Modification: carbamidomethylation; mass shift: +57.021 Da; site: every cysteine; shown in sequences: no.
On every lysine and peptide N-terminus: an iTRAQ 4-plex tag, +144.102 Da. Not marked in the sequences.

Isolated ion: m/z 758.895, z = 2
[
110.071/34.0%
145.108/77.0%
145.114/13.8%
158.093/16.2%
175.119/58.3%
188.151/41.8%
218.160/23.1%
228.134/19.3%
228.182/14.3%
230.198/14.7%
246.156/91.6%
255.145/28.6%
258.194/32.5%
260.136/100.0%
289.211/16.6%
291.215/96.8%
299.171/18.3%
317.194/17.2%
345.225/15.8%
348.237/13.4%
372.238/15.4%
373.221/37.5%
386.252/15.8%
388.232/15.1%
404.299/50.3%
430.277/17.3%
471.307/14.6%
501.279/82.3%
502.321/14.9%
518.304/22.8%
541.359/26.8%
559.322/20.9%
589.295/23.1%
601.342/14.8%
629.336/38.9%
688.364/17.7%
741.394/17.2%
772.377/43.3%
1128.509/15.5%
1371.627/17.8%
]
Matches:
1. DITDGNSEHLK, probability 99%
Mods: only the fixed ones
Molecular formula: C58[13C]6H105N17[15N]2O23
Calculated monoisotopic mass: 1515.7773 Da
Intensity explained: 40%
Specificity: one end was not made by the enzyme
Identified fragments: 260.136 -> b1, 291.215 -> y1, 145.108 -> tag ion, 404.299 -> y2, 629.336 -> y10(2+), 373.221 -> b2, 110.071 -> imm H, 541.359 -> y3, 589.295 -> b4, 345.225 -> a2

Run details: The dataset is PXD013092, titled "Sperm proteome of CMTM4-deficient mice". Sample: Mus musculus. Recorded for this sample: material: sperm; itraq mix: Cmtm4 knockout and wild type. Protein digestion was performed with trypsin. Data were collected on Q Exactive.